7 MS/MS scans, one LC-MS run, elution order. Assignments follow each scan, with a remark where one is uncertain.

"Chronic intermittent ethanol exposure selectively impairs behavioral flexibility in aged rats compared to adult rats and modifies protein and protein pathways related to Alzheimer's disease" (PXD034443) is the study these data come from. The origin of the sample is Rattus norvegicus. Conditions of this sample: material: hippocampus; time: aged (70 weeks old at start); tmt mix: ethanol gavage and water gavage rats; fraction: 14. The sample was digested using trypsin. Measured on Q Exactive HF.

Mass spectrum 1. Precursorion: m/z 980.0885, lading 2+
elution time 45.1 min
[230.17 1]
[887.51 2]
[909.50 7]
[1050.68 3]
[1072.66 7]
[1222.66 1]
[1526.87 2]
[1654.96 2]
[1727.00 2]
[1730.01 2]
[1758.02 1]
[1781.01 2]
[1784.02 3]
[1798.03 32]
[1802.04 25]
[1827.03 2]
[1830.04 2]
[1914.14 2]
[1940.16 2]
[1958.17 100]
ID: [+304.2071]-K[+304.2071]VVDYTTAK[+304.2071] with a sodium ion in place of a proton (+21.982 Da); the site is not settled
Posterior probability: 40%
Fragment matches: 1072.66: b4 | 887.51: y5 | 1222.66: y8

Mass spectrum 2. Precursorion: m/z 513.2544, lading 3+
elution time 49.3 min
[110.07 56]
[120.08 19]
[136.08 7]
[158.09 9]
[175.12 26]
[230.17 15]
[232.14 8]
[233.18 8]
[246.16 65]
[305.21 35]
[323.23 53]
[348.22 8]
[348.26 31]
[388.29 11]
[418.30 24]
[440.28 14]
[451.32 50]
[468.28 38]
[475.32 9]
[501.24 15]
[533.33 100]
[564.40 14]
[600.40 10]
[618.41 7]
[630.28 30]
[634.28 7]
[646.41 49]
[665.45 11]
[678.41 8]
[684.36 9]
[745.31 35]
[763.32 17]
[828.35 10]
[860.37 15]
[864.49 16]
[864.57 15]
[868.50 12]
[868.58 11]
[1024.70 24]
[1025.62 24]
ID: [+304.2071]-LDLM[+15.9949]DEGT[-18.0106]DAR
Posterior probability: 65%
Other possibilities: [+304.2071]-LDLM[+15.9949]DEGTD[-18.0106]AR, probability 20%
The site of the modification is ambiguous.
Fragment matches, taking the likeliest candidate: 533.33: b2 | 246.16: y2 | 646.41: b3 | 745.31: y7 | 305.21: tag ion | 630.28: y6 | 175.12: y1 | 418.30: b1 | 501.24: y5 | 828.35: y8-CH4SO | 158.09: y1-NH3 | 618.41: a3

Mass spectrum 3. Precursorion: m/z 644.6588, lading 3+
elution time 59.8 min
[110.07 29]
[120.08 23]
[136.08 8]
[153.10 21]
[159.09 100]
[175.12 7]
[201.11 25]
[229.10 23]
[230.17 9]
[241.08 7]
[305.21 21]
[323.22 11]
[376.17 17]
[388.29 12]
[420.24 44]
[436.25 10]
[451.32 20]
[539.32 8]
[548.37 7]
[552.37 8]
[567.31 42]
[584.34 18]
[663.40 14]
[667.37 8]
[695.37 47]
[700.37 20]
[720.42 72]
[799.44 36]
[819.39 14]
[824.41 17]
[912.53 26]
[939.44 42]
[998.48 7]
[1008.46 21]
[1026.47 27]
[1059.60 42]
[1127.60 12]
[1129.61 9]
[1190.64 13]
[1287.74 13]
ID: [+304.2071]-DFQEDSWGE[-18.0106]TK[+304.2071]
Posterior probability: 85%
Modifications: a TMTpro tag on the N-terminus, dehydration on E9 and a TMTpro tag on K11
Chemical formula: C74[13C]14H128N16[15N]4O28
Fragment matches: 159.09: immonium W | 720.42: y4 | 695.37: b3 | 420.24: b1 | 939.44: b5 | 567.31: b2 | 1026.47: b6 | 120.08: immonium F | 1008.46: b6-H2O | 305.21: tag ion | 451.32: y1 | 824.41: b4 | 663.40: y3 | 539.32: a2 | 667.37: a3 | 552.37: y2 | 998.48: a6

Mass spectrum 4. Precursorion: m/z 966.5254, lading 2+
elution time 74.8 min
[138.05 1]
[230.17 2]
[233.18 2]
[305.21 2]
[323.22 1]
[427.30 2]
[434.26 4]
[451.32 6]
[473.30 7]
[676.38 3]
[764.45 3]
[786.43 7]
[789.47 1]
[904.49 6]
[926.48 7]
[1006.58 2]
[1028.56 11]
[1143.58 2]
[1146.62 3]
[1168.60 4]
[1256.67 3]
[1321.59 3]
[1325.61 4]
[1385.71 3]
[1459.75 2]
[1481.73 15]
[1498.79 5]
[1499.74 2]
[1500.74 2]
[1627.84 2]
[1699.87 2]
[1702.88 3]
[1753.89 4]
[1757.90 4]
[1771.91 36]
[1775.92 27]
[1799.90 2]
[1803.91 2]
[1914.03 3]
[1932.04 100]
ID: [+304.2071]-EIEIDIEPTDK[+304.2071] and a sodium ion in place of a proton (+21.982 Da), position not fixed by the fragments
Posterior probability: 90%
Taxon: Rattus norvegicus
Fragment matches: 1932.04: parent | 1481.73: b10 | 1028.56: y6 | 904.49: b5 | 451.32: y1 | 1498.79: y10 | 1168.60: b7 | 434.26: b1 | 676.38: b3 | 1385.71: y9 | 764.45: y4 | 1256.67: y8 | 1143.58: y7 | 305.21: tag ion | 789.47: b4

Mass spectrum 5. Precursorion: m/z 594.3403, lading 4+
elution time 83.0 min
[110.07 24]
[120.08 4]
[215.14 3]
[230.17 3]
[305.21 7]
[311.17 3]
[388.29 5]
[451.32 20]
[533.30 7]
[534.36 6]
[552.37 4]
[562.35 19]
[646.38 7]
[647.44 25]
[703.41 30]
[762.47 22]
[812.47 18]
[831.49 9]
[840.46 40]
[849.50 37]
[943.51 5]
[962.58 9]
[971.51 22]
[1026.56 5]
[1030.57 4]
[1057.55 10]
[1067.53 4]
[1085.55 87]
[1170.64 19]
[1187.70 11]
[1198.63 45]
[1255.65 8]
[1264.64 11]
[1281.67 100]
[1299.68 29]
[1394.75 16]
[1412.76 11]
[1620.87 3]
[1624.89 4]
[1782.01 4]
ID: [+304.2071]-NGGLGHMNITLLSDLT[-18.0106]K[+304.2071]
Posterior probability: 75%
Other possibilities: [+304.2071]-NGGLGHMNITLLSD[-18.0106]LTK[+304.2071], probability 5%
The site of the modification is ambiguous.
Fragment matches, taking the likeliest candidate: 1281.67: b10-H2O | 1085.55: b8 | 1198.63: b9 | 840.46: b6 | 849.50: y5 | 703.41: b5 | 1299.68: b10 | 647.44: y3 | 110.07: immonium H | 971.51: b7 | 762.47: y4 | 451.32: y1 | 1170.64: a9 | 812.47: a6 | 1394.75: b11-H2O | 1412.76: b11 | 1057.55: a8 | 962.58: y6 | 831.49: y5-H2O | 533.30: b3 | 646.38: b4 | 305.21: tag ion | 534.36: y2 | 943.51: a7 | 1067.53: b8-H2O | 215.14: int(IT)

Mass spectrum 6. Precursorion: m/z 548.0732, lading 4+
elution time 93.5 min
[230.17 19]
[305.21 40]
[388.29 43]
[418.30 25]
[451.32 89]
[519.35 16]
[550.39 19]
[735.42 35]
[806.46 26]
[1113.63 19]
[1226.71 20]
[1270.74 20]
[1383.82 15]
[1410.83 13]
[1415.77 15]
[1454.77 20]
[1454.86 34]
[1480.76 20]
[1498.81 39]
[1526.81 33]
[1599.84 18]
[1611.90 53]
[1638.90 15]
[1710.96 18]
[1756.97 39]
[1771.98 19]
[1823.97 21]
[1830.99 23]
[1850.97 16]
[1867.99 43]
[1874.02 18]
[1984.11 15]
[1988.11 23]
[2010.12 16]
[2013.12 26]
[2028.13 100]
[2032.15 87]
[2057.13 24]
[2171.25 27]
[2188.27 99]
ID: unknown

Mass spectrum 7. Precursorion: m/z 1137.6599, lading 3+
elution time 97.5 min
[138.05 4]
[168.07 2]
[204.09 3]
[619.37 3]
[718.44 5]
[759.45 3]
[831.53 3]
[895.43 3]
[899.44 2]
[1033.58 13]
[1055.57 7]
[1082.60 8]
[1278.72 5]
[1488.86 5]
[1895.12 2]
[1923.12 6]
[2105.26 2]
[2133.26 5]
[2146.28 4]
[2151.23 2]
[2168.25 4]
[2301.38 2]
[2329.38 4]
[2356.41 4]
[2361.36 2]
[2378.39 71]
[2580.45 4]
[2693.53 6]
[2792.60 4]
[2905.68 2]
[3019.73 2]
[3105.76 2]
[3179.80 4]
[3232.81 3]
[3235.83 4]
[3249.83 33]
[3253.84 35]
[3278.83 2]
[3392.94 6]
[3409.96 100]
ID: [+304.2071]-SNLVISDPIPGAK[+304.2071]PLPVPPELAPFVGR with a sodium ion in place of a proton (+21.982 Da); the site is not settled
Posterior probability: 40%
Fragment matches: 1082.60: y10 | 1055.57: b7 | 1923.12: b13 | 2693.53: y23 | 1278.72: y12 | 1488.86: y14 | 718.44: b4 | 2133.26: b15 | 2356.41: y20 | 2329.38: b17 | 2146.28: y18 | 2580.45: y22 | 2792.60: y24 | 619.37: b3 | 759.45: y7 | 831.53: b5 | 3019.73: y26 | 2105.26: a15 | 1895.12: a13 | 2301.38: a17 | 2905.68: y25